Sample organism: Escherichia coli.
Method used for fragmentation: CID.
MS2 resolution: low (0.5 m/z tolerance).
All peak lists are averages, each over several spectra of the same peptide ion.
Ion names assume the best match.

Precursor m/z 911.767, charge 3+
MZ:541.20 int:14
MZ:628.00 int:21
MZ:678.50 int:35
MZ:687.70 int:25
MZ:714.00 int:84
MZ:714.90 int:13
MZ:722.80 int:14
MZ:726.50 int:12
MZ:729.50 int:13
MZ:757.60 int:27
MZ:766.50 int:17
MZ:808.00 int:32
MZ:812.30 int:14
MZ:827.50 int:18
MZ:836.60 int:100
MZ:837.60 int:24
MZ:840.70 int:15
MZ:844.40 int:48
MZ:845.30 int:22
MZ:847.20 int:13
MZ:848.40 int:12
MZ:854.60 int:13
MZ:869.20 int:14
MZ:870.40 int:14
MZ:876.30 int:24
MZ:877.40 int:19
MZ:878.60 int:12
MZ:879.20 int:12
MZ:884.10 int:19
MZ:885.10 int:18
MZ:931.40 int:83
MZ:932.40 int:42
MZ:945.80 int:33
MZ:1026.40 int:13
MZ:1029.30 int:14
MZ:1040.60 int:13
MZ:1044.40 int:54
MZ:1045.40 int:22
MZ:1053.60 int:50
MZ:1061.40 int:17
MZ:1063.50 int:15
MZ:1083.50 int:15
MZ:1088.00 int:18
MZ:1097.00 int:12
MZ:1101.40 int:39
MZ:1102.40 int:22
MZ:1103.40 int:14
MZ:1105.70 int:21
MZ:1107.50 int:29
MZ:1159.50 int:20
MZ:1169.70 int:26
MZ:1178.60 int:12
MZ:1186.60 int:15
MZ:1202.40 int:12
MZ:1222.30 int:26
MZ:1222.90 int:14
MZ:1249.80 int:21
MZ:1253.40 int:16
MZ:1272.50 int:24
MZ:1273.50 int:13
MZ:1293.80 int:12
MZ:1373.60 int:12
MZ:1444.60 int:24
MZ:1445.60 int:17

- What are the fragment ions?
  541.20 -> y5, 844.40 -> y8 +DTS, 1101.40 -> y11 +GIS, 1202.40 -> y12 +T, 1159.50 -> b11, 1272.50 -> b12 +L, 1373.60 -> b13 +T, 687.70 -> b13++, 1444.60 -> b14 +A, 766.50 -> b15++ +S, 945.80 -> b19++, 1053.60 -> b21++ +DT, 1097.00 -> b22++ +S, 1178.60 -> b23++ +Y, 1222.30 -> b24++ +S, 812.30 -> b8-H2O, 678.50 -> b13-H2O++, 714.00 -> b14-H2O++, 1088.00 -> b22-H2O++, 931.40 -> y9 or b9, 1026.40 -> b10-H2O or y10-H2O, 1044.40 -> y10 or b10, 1102.40 -> y11 iso1, 1273.50 -> b12 iso1, 1445.60 -> b14 iso1

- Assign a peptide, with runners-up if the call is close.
  Q[-17.0265]AQDGHLPTLDLTASTGISDTSYSGSK
Confidence: 99%

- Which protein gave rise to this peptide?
  Outer membrane protein TolC (tolC, P02930), residues 261 to 287.

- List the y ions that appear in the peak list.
  y5, y8, y11 and y12.

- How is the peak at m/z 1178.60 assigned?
  m/z: 1178.60 | Ion: b23++ | Description: the first 23 residues (QAQDGHLPTLDLTASTGISDTSY), charge 2+